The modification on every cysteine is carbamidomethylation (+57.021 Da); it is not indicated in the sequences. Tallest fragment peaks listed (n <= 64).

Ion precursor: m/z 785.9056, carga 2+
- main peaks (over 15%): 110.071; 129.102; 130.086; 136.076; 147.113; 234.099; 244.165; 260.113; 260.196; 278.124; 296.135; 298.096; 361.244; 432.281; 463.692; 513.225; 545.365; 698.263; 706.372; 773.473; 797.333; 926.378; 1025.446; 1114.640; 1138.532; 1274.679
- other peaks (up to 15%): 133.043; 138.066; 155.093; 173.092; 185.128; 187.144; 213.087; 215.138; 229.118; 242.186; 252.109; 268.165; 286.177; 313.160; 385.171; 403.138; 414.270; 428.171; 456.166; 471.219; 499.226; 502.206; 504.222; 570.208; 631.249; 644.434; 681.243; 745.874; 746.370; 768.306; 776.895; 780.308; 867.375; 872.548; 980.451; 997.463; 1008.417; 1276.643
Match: GTHCNQVEVIATLK as its M+1 isotope
Match confidence: 0.90
Formula: C66H112N20O22S
Calculated mass: 1568.7981 Da
Share of listed intensity explained: 82%
From protein: Platelet basic protein (PPBP, P02775)
Position in protein: 86-99
Species: Homo sapiens
Precursor neutral mass: 1569.797 Da (M+1 peak)
Order taken from the database: G1-T2
Peak annotations: 147.113 y1+ +K, 260.196 y2+ +L, 361.244 y3+ +T, 432.281 y4+ +A, 545.365 y5+ +I, 644.434 y6+ +V, 773.473 y7+ +E, 872.548 y8+ +V, 1114.640 y10+ +NQ, 1274.679 y11+ +C, 706.372 y12++ +H, 296.135 b3+ +GTH, 456.166 b4+ +C, 570.208 b5+ +N, 698.263 b6+ +Q, 797.333 b7+ +V, 926.378 b8+ +E, 463.692 b8++, 1025.446 b9+ +V, 513.225 b9++, 1138.532 b10+ +I, 129.102 y1-H2O+, 130.086 y1-NH3+, 242.186 y2-H2O+, 414.270 y4-H2O+, 278.124 b3-H2O+, 681.243 b6-NH3+, 780.308 b7-NH3+, 1008.417 b9-NH3+, 504.222 b9-H2O++, 428.171 a4+, 776.895 prec-NH3++, 173.092 internal-AT, 185.128 internal-IA, 187.144 internal-TL-CO, 215.138 internal-TL, 229.118 internal-VE, 268.165 internal-IAT-H2O, 286.177 internal-IAT, 298.096 internal-HC, 403.138 internal-CNQ, 471.219 internal-NQVE, 502.206 internal-CNQV, 110.071 imm. H, 133.043 imm. C(cam)

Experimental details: Source species: Homo sapiens. The sample: clinical group: rheumatoid arthritis; material: CD4+ T cells; method: LC-MS/MS Q Exactive. The peptides result from digestion with trypsin. Fragmented using HCD.